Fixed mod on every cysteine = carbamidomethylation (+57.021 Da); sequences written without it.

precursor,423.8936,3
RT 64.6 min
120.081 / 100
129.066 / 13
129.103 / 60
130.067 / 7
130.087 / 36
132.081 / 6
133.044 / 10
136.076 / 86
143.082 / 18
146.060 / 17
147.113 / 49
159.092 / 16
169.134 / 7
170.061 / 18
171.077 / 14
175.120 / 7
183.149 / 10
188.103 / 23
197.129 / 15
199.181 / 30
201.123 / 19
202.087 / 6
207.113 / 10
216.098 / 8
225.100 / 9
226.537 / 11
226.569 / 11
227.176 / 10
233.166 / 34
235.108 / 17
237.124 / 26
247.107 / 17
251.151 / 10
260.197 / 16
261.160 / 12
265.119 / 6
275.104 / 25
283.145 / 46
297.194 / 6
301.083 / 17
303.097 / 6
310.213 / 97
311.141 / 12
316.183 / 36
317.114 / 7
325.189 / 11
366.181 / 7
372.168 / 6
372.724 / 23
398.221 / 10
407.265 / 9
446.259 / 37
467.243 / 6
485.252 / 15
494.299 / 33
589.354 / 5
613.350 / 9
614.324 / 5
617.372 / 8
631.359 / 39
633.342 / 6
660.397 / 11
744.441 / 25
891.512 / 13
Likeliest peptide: NTYFLHSFLK (confidence 0.99)
Modified residues: none | Chemical formula: C62H88N14O15 | Theoretical neutral mass: 1268.6554 Da | Precursor mass error: +2.8 ppm | Bond coverage: 8 of 9 | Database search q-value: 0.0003 | Protein's organism: Fervidobacterium pennivorans | Measured neutral mass: 1268.659 Da | Residues the ladder does not order: N1-T2
Fragment ions:
120.081  F immonium
129.103  y1-H2O
130.087  y1-NH3
136.076  Y immonium
147.113  y1
188.103  a2
207.113  int SF-CO
216.098  b2
225.100  int HS
233.166  int FL-CO
235.108  int SF
237.124  int TY-CO
247.107  int TY-H2O
251.151  int LH
260.197  y2
261.160  int FL
265.119  int TY
283.145  int YF-CO
311.141  int YF
316.183  y5²⁺
372.168  int HSF
372.724  y6²⁺
398.221  int FLH
407.265  y3
446.259  y7²⁺
485.252  int FLHS
494.299  y4
613.350  y5-H2O
631.359  y5
744.441  y6
891.512  y7

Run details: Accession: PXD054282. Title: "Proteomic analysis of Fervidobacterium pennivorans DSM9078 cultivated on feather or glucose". The origin of the sample is Fervidobacterium pennivorans DSM 9078. Protein cleavage by trypsin. Recorded on Orbitrap Exploris 480.